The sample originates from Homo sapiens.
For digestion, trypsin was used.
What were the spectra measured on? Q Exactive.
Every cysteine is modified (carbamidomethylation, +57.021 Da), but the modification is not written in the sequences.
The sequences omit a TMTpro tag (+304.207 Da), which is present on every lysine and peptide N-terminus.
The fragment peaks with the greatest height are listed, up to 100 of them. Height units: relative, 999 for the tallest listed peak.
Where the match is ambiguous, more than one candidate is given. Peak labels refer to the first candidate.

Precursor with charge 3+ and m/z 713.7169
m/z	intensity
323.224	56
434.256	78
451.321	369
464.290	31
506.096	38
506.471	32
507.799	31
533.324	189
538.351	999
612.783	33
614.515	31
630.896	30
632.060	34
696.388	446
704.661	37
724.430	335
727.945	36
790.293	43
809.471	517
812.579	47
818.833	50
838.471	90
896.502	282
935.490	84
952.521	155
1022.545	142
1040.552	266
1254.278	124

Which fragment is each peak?
451.321 → y1
538.351 → y2
724.430 → y3
838.471 → y4
952.521 → y5
434.256 → b1
533.324 → b2
696.388 → b3
809.471 → b4
896.502 → b5
1040.552 → b7
935.490 → y5-17
1022.545 → b7-18

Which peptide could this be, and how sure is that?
{"EVYLSGSFNNWSK": "secure, 99%"}

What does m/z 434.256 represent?
m/z 434.256 is identified as b1, representing the first residue (E), charge 1+.